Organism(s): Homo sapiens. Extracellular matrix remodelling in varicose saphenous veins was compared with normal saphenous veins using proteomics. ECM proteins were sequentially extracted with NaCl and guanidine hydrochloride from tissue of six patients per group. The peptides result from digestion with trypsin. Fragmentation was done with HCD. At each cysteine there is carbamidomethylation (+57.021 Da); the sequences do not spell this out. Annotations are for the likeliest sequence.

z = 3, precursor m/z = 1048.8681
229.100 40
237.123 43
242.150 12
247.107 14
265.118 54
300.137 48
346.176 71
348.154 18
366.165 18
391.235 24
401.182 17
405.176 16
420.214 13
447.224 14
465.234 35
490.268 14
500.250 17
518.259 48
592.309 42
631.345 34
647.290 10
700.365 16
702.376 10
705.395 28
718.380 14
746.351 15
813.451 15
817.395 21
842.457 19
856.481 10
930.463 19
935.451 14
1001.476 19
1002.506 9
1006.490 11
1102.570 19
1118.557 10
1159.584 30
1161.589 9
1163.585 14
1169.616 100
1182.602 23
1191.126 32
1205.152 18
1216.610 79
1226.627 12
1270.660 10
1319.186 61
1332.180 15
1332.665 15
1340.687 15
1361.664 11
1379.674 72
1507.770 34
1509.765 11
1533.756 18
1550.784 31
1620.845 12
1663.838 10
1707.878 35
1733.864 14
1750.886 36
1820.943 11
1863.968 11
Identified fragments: 391.24: y3 +PFK | 592.31: y6 +GGS | 705.40: y7 +I | 842.46: y8 +H | 1102.57: y10 +PY | 1159.58: y11 +G | 1216.61: y12 +G | 1379.67: y13 +Y | 1550.78: y14 +K(carb) | 1663.84: y15 +I | 1750.89: y16 +S | 1863.97: y17 +I | 1191.13: y22++ | 1226.63: y23++ +A | 1340.69: y25++ +PM | 465.23: b4 | 518.26: y5-NH3 | 1361.66: y13-H2O | 1533.76: y14-NH3 | 1733.86: y16-NH3 | 1182.60: y22-NH3++ | 1332.18: y25-NH3++ | 346.18: b3-H2O | 447.22: b4-H2O | 746.35: b7-H2O | 229.10: internal-PM | 237.12: internal-TY-CO | 247.11: internal-TY-H2O | 265.12: internal-TY | 300.14: internal-PMA | 348.15: internal-TYT-H2O | 366.17: internal-TYT | 401.18: internal-TPMA | 405.18: internal-PGSY | 631.35: internal-PGSYLI
Ranked matches:
1. VTYTPMAPGSYLISIK(carb)YGGPYHIGGSPFK, 0.90
2. (carb)-VTYTPMAPGSYLISIKYGGPYHIGGSPFK, 0.05
Molecular formula: C148H218N34O40S | Error: +1.1 ppm | Share of listed intensity explained: 64% | From protein: Filamin-A (FLNA, P21333) | Protein positions: 2485-2513 | Observed mass: 3143.582 Da | Stretches of unproven order: V1-T4, P5-M6, P8-L12, P20-Y21, G24-S26, P27-K29